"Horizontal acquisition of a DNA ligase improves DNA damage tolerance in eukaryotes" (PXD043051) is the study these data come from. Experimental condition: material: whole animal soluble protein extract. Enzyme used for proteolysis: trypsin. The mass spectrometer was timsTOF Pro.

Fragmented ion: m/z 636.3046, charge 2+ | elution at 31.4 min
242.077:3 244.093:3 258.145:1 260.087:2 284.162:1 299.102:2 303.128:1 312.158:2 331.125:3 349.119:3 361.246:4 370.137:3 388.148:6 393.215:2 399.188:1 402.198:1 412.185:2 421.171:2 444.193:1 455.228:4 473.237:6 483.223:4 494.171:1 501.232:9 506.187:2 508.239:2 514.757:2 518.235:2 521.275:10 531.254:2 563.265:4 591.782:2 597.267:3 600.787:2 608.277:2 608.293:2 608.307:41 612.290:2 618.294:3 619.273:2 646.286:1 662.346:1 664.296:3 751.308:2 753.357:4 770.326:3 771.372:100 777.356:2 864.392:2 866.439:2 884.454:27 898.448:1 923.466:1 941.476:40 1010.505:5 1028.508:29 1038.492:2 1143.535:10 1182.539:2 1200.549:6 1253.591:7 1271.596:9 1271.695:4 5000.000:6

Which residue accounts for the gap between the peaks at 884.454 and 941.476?
Subtraction gives 57.022, which matches the residue mass of glycine (G) (57.021).

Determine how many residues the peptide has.
It contains 12 residues.

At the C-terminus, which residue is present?
Lysine, i.e. K.

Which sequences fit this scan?
GGDTGLYSC[Carbamidomethyl]TLK
Assignment confidence: 99%

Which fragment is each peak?
y3	361.246
y4	521.275
y5	608.307
y6	771.372
y7	884.454
y8	941.476
b4	331.125
b5	388.148
b6	501.232
b7	664.296
y6-H2O	753.357
y7-H2O	866.439
y8-H2O	923.466
b5-H2O	370.137
b6-H2O	483.223
b7-H2O	646.286
a4	303.128
a6	473.237
prec	1271.596
internal SC[Carbamidomethyl]T	349.119

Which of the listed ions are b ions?
b4, b5, b6 and b7.

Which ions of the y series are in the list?
y3, y4, y5, y6, y7 and y8.